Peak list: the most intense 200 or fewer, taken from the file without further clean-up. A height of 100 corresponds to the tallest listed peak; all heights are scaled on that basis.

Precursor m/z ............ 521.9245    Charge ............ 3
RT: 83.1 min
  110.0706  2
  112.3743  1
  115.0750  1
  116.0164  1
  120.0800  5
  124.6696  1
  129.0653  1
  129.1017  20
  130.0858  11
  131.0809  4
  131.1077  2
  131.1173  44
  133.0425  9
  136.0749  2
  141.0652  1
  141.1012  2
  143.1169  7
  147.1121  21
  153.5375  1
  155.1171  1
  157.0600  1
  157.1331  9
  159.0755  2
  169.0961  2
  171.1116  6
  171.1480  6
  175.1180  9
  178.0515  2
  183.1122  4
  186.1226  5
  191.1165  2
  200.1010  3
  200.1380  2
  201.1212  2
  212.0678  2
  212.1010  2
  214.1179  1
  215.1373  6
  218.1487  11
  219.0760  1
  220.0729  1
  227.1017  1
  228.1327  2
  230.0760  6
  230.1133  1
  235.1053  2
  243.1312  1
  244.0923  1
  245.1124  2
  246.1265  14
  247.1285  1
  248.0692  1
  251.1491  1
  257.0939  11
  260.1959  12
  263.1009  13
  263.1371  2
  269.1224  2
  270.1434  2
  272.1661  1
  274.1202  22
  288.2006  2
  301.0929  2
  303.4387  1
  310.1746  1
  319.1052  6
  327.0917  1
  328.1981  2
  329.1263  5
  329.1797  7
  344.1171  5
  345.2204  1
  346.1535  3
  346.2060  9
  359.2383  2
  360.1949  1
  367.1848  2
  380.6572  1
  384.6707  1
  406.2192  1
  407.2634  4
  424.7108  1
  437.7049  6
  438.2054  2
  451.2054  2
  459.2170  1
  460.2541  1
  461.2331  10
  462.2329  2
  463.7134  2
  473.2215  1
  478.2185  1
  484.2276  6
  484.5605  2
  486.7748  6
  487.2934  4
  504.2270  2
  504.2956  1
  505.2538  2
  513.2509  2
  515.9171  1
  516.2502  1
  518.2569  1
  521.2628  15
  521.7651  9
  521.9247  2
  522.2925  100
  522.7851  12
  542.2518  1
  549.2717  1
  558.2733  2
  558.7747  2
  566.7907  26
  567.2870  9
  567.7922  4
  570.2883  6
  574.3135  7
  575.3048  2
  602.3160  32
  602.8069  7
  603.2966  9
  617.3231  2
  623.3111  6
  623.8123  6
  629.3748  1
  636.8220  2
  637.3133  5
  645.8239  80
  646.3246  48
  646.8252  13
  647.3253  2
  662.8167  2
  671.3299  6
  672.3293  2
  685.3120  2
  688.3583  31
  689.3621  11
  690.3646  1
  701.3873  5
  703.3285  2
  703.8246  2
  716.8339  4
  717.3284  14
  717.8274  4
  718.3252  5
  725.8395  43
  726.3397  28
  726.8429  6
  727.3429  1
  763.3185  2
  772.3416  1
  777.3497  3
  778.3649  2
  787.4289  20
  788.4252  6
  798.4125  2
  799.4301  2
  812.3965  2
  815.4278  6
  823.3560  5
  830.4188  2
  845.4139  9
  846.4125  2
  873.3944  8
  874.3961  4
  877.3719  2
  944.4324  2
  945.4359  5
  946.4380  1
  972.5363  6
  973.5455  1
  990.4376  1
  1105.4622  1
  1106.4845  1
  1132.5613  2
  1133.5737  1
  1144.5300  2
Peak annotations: 147.1121 -> y1 | 218.1487 -> y2 | 346.2060 -> y3 | 461.2331 -> y4 | 574.3135 -> y5 | 688.3583 -> y6 | 787.4289 -> y7 | 972.5363 -> y8 | 486.7748 -> y8++ | 1132.5613 -> y9 | 566.7907 -> y9++ | 645.8239 -> y11++ | 725.8395 -> y12++ | 484.2276 -> y12+++ | 274.1202 -> b2 | 990.4376 -> b8 | 129.1017 -> y1-H2O | 130.0858 -> y1-NH3 | 200.1380 -> y2-H2O | 201.1212 -> y2-NH3 | 328.1981 -> y3-H2O | 329.1797 -> y3-NH3 | 671.3299 -> y6-NH3 | 558.2733 -> y9-NH3++ | 636.8220 -> y11-H2O++ | 637.3133 -> y11-NH3++ | 716.8339 -> y12-H2O++ | 717.3284 -> y12-NH3++ | 380.6572 -> b6-NH3++ | 246.1265 -> a2 | 515.9171 -> precursor-H2O+++ | 521.9247 -> precursor+++ | 131.0809 -> int. SA-CO | 141.0652 -> int. SA-H2O | 159.0755 -> int. SA | 186.1226 -> int. VN-CO | 200.1010 -> int. QA | 214.1179 -> int. VN | 220.0729 -> int. C(+57.02)S-CO | 228.1327 -> int. NI | 244.0923 -> int. DQ | 248.0692 -> int. C(+57.02)S | 301.0929 -> int. C(+57.02)SA-H2O | 319.1052 -> int. C(+57.02)SA | 346.1535 -> int. C(+57.02)K(+57.02) | 133.0425 -> immonium C(cam) | 247.1285 -> a2 iso1 | 462.2329 -> y4 iso1 | 484.5605 -> y12+++ iso1 | 516.2502 -> precursor-H2O+++ iso1 | 558.7747 -> y9-NH3++ iso1 | 567.2870 -> y9++ iso1 | 567.7922 -> y9++ iso2 | 646.3246 -> y11++ iso1 | 646.8252 -> y11++ iso2 | 647.3253 -> y11++ iso3 | 672.3293 -> y6-NH3 iso1 | 689.3621 -> y6 iso1 | 690.3646 -> y6 iso2 | 717.8274 -> y12-NH3++ iso1 | 718.3252 -> y12-NH3++ iso2 | 726.3397 -> y12++ iso1 | 726.8429 -> y12++ iso2 | 727.3429 -> y12++ iso3 | 788.4252 -> y7 iso1 | 973.5455 -> y8 iso1 | 1133.5737 -> y9 iso1
Plausible peptides: {"LC(+57.02)SAC(+57.02)K(+57.02)VNIDQAK": "90%"}
PTMs: carbamidomethylation on C2, carbamidomethylation on C5 and carbamidomethylation on K6; Elemental formula: C63H110N20O22S2; Theoretical neutral mass: 1562.7545 Da; Error: -1.8 ppm; Bonds covered: 11 of 12; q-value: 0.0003; Residues the ladder does not order: S3-A4

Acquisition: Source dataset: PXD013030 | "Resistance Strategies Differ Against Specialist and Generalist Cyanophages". Sample details: organism: Synechococcus; treatment: cyanophage infection. Digested with trypsin. Instrument: Q Exactive, HCD.